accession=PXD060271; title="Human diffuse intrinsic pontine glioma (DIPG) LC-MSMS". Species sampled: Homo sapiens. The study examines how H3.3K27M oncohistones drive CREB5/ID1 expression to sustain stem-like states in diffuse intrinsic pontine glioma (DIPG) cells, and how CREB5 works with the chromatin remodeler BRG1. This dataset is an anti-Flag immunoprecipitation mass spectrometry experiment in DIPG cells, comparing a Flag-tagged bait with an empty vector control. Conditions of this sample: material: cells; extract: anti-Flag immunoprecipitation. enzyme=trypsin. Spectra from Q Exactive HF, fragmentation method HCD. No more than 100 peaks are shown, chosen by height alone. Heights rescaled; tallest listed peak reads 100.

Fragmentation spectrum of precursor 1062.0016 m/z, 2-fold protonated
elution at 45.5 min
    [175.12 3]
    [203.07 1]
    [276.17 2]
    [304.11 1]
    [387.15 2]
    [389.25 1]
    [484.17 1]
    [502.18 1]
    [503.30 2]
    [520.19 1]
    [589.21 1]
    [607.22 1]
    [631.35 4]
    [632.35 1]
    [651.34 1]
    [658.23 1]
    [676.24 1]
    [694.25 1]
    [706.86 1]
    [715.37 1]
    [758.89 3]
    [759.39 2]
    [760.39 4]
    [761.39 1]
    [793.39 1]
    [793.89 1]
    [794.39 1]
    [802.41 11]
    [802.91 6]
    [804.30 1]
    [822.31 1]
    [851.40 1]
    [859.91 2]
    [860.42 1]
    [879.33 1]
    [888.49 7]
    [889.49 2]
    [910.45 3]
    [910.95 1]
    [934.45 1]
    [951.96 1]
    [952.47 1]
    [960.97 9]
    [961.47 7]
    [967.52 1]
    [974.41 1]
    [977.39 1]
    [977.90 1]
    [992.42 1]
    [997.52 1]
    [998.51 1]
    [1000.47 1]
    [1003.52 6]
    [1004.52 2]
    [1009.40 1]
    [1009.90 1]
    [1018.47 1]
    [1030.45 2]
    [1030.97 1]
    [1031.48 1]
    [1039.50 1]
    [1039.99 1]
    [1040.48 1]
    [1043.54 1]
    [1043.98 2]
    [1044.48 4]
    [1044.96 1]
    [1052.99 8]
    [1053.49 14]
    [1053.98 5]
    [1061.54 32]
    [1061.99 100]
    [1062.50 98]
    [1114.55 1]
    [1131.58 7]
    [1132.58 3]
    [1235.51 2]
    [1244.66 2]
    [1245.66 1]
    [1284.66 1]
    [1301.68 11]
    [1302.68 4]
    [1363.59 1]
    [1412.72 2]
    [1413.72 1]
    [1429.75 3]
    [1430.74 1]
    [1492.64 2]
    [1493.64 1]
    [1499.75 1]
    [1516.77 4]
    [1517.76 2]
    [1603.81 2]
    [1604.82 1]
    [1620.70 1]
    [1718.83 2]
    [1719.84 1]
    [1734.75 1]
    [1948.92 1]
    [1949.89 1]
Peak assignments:
175.12	y1
276.17	y2
389.25	y3
503.30	y4
631.35	y5
760.39	y6
888.49	y7
1003.52	y8
1131.58	y9
1244.66	y10
1301.68	y11
651.34	y11(2+)
1429.75	y12
715.37	y12(2+)
1516.77	y13
758.89	y13(2+)
1603.81	y14
802.41	y14(2+)
1718.83	y15
859.91	y15(2+)
910.45	y16(2+)
960.97	y17(2+)
1018.47	y18(2+)
203.07	b2
304.11	b3
520.19	b5
607.22	b6
694.25	b7
822.31	b8
879.33	b9
992.42	b10
1235.51	b12
1363.59	b13
1492.64	b14
1620.70	b15
1734.75	b16
1114.55	y9-17
1284.66	y11-17
1412.72	y12-17
706.86	y12-17(2+)
1499.75	y13-17
793.89	y14-17(2+)
851.40	y15-17(2+)
951.96	y17-18(2+)
387.15	b4-18
502.18	b5-18
589.21	b6-18
676.24	b7-18
804.30	b8-18
974.41	b10-18
1052.99	prec-18(2+)
1053.49	prec-17(2+)
1061.99	prec(2+)
759.39	y13(2+)+i
761.39	y6+i
802.91	y14(2+)+i
860.42	y15(2+)+i
889.49	y7+i
910.95	y16(2+)+i
952.47	y17-18(2+)+i
961.47	y17(2+)+i
1004.52	y8+i
1053.98	prec-17(2+)+i
1062.50	prec(2+)+i
1132.58	y9+i
1245.66	y10+i
1302.68	y11+i
1413.72	y12-17+i
1430.74	y12+i
1493.64	b14+i
1604.82	y14+i
1719.84	y15+i
Suggested sequence: SDTTDSSQGLQDKEQNLTR (confident, 99%)
Modified residues: none; Molecular formula: C83H139N27O38; Theoretical neutral mass: 2121.9774 Da; Explained intensity: 86%; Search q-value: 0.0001